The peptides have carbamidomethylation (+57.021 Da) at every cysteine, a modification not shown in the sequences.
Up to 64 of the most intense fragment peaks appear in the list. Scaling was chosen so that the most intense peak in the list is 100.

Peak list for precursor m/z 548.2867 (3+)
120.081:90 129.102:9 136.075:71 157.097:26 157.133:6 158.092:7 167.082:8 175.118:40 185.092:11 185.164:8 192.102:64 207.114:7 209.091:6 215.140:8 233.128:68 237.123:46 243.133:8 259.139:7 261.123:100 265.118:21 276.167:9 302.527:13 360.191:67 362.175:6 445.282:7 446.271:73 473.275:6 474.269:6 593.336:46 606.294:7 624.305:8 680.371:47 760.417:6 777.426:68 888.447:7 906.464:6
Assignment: YTPYVIEPSFGLTR
Est. probability: 99%
Alternative assignments: none found
Calculated monoisotopic mass: 1641.8403 Da | Precursor mass error: -1.2 ppm | Intensity explained: 87% | Precursor neutral mass: 1641.838 Da | Order not fixed by the main ion series: Y1-T2, Y4-V5, G11-L12
Fragment matches:
261.123  internal-PY
120.081  imm F
446.271  y4
136.075  imm Y
233.128  internal-PY-CO
777.426  y7
360.191  internal-PYV
680.371  y6
237.123  a2
593.336  y5
175.118  y1
157.097  internal-PS-CO
265.118  b2
185.092  internal-PS
276.167  y2
243.133  internal-IE
215.140  internal-LT
624.305  b5
167.082  internal-PS-H2O
606.294  b5-H2O
888.447  y8-H2O
158.092  y1-NH3
259.139  y2-NH3
906.464  y8
473.275  internal-PYVI
362.175  b3

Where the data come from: The material is from Microbacterium sp. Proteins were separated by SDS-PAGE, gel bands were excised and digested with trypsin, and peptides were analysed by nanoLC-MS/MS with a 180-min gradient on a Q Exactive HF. Recorded for this sample: strain: HG3. The protease used was trypsin. The measurements were made on Q Exactive HF.